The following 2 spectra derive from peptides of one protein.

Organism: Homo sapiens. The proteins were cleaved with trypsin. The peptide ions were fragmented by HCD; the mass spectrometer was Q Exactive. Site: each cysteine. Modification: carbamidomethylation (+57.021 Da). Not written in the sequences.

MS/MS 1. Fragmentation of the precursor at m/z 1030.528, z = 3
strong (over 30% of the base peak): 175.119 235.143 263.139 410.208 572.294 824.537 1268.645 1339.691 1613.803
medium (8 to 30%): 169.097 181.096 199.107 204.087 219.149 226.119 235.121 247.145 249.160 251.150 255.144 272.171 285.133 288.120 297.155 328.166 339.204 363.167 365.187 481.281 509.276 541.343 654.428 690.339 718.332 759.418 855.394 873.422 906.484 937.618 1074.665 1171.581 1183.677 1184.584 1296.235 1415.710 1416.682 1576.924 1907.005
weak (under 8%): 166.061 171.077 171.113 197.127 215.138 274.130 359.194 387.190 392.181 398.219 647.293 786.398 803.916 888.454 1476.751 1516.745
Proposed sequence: YVFVIHFYQAAHPTFPAQVSVDGGWPR
Confidence: good, 90%
Next best: nothing close
Labelled peaks:
169.097,internal PA
171.113,internal PT-CO
175.119,y1
181.096,internal PT-H2O
199.107,internal PT
219.149,internal VF-CO
235.121,internal HP
235.143,a2
247.145,internal VF
251.150,internal IH
255.144,y2-NH3
263.139,b2
272.171,y2
285.133,internal HF
297.155,internal PAQ
363.167,internal YQA
398.219,internal IHF
410.208,b3
481.281,a4
509.276,b4
572.294,y5
759.418,b6
786.398,y7
873.422,y8
906.484,b7
1171.581,y11
1268.645,b10
1339.691,b11
1415.710,y13
1476.751,b12
1516.745,y14
1613.803,y15

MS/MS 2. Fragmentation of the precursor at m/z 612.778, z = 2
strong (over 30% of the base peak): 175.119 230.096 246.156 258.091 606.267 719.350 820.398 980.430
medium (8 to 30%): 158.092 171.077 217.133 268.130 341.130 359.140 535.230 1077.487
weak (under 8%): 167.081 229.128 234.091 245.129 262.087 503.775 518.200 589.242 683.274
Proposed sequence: FPCTLACEAR
Confidence: firm, 99%
Next best: nothing close
Labelled peaks:
158.092,y1-NH3
175.119,y1
217.133,a2
229.128,y2-NH3
230.096,internal PC-CO
234.091,internal CT-CO
245.129,b2
246.156,y2
258.091,internal PC
262.087,internal CT
341.130,internal PCT-H2O
359.140,internal PCT
518.200,y4-NH3
535.230,y4
589.242,y5-NH3
606.267,y5
719.350,y6
820.398,y7
980.430,y8
1077.487,y9

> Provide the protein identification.
Laminin subunit alpha-3 (LAMA3, Q16787).